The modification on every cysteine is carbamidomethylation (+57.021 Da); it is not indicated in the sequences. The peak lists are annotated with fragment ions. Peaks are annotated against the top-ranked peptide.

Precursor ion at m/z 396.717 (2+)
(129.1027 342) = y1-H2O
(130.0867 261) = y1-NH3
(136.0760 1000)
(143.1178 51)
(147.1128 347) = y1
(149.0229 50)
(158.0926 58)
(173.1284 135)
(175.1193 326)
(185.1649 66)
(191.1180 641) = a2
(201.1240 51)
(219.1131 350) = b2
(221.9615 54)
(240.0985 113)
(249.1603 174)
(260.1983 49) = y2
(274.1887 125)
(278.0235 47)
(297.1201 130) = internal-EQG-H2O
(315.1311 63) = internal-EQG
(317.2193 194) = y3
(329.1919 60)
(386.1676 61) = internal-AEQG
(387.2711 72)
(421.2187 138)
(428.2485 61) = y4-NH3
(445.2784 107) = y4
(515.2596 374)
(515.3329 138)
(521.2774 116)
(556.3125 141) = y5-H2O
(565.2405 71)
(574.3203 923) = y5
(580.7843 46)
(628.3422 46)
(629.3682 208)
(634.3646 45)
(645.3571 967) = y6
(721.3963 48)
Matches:
- FAEQGIK [0.99]
Modified residues: none; Chemical formula: C36H57N9O11; Bond coverage: 6 of 6; Species: Dictyostelium discoideum; Neutral mass: 791.419 Da; Residues whose order the peaks leave open: none

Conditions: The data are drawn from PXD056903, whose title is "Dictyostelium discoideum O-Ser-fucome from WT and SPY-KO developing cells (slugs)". This sample is of Dictyostelium discoideum origin. The sample: strain: AX3; genotype: wild type; treatment: immunoprecipitation with anti-O-Ser-fucose antibody; extract: anti-FOS immunoprecipitate. The proteins were cleaved with trypsin. Run on Q Exactive Plus, fragmented with HCD.